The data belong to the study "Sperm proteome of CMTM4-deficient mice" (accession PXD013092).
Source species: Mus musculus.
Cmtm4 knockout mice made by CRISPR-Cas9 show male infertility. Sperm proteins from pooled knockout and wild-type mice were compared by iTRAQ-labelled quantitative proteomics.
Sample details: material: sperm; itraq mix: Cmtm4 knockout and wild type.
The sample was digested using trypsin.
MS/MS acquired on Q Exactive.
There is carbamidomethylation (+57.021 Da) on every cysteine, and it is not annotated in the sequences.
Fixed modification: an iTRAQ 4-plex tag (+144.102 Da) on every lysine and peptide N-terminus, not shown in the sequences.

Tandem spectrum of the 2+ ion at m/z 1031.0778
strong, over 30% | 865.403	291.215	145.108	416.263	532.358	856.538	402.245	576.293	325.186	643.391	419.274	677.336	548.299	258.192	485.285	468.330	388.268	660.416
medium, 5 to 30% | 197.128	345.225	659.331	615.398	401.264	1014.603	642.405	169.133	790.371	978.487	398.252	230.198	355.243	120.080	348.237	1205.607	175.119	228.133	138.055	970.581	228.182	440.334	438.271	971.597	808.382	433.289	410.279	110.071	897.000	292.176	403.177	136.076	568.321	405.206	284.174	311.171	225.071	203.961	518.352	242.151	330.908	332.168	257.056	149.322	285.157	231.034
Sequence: ISACTMGILNPVQLQK (prob. 0.99)
Mods: only the fixed ones
Formula: C84[13C]6H157N23[15N]2O25S2
Theoretical neutral mass: 2060.1366 Da
Intensity explained: 74%
Bond coverage: 14 of 15
Protein's organism: Mus musculus
Observed mass: 2060.141 Da
Ions assigned: 145.108 (cleaved tag), 169.133 (PV-CO internal), 197.128 (PV internal), 228.133 (LN internal), 230.198 (a1), 242.151 (QL internal), 258.192 (b1), 291.215 (y1), 311.171 (NPV internal), 325.186 (LNP internal), 345.225 (b2), 388.268 (a3), 398.252 (b3-H2O), 401.264 (y2-H2O), 402.245 (y2-NH3), 416.263 (b3), 419.274 (y2), 438.271 (ILNP internal), 532.358 (y3), 548.299 (a4), 576.293 (b4), 642.405 (y4-H2O), 643.391 (y4-NH3), 659.331 (b5-H2O), 660.416 (y4), 677.336 (b5), 790.371 (b6-H2O), 808.382 (b6), 856.538 (y6), 865.403 (b7), 970.581 (y7), 978.487 (b8), 1205.607 (b10)